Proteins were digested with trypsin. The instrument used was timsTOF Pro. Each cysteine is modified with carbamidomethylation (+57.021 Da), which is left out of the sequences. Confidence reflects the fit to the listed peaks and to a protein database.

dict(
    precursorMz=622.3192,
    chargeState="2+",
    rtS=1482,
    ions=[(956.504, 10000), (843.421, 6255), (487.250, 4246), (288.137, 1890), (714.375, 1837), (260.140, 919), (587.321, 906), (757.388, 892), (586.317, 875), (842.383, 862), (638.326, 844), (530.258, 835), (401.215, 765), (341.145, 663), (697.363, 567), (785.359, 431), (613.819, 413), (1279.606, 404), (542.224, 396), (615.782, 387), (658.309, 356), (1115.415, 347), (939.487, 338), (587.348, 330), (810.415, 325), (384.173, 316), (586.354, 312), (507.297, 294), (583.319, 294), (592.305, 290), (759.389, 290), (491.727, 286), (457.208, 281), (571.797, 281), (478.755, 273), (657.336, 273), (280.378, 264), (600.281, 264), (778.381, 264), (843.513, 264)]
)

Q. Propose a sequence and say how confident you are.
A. TWIEQVPNEK, near certain, 99%

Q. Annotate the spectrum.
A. 956.504 [y8], 843.421 [y7], 487.250 [y4], 288.137 [b2], 714.375 [y6], 260.140 [a2], 757.388 [b6], 586.317 [y5], 530.258 [b4], 401.215 [b3], 341.145 [internal PNE], 658.309 [b5], 939.487 [y8-NH3], 571.797 [y9^2+], 478.755 [y8^2+]

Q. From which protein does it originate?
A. Complement 4B (Chido blood group) (LOC110506677, A0A8K9V0M4, Oncorhynchus mykiss), residues 1687 to 1696; the same sequence is also encoded elsewhere (other genes: 8).

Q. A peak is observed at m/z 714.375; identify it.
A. The signal at m/z 714.375 is annotated y6: the last 6 residues (QVPNEK), charge 1+.